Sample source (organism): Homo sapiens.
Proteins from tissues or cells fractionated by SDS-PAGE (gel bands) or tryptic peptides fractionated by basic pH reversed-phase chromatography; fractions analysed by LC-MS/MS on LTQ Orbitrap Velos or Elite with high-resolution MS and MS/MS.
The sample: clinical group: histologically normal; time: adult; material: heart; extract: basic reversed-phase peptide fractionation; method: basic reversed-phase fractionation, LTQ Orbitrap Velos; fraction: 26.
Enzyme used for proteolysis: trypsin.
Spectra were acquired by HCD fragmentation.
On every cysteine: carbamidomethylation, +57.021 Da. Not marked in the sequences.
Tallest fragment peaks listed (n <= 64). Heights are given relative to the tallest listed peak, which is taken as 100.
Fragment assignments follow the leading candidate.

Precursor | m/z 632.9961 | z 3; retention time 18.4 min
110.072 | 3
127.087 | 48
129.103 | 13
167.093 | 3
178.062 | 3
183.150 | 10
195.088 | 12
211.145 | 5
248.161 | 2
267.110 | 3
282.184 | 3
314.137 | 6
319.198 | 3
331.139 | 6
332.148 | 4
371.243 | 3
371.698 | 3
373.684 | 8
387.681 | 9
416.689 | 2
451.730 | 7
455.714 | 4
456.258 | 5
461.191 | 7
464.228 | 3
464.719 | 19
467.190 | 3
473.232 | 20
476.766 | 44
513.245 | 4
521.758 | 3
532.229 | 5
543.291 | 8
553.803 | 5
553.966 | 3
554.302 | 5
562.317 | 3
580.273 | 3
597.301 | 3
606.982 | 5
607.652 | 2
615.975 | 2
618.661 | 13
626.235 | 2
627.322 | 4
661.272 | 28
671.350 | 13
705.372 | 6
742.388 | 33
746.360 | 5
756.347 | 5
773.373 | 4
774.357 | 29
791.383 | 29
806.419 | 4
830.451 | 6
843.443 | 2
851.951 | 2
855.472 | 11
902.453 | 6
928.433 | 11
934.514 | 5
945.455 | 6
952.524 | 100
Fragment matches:
ion	m/z
y2 +TK	248.161
y3 +A	319.198
y4 +H	456.258
y5 +S	543.291
y6 +Q	671.350
y7 +A	742.388
y7++	371.698
y8 +L	855.472
y9 +P	952.524
y9++	476.766
y10++ +K(+43.01)	562.317
y15++	851.951
b2 +GH	195.088
b3 +H	332.148
b4 +E	461.191
b5 +A	532.229
b6 +E	661.272
b6++	331.139
b7 +I	774.357
b7++	387.681
b8 +K(+43.01)	945.455
b8++	473.232
b9++ +P	521.758
y1-H2O	129.103
y9-H2O	934.514
y10-NH3++	553.803
y15-NH3++	843.443
b3-H2O	314.137
b7-H2O	756.347
b8-NH3	928.433
b8-H2O++	464.228
b8-NH3++	464.719
b9-NH3++	513.245
a2	167.093
a7	746.360
p-NH3+++	627.322
int. PL-CO	183.150
int. PL	211.145
int. HE	267.110
int. PLA	282.184
int. HEAE	467.190
Imm-H	110.072
y10-NH3++ iso1	554.302
Potential peptides:
  GHHEAEIK(+43.01)PLAQSHATK, 0.99
PTMs: carbamylation on K8
Formula: C81H129N27O26
Precursor error: +3.3 ppm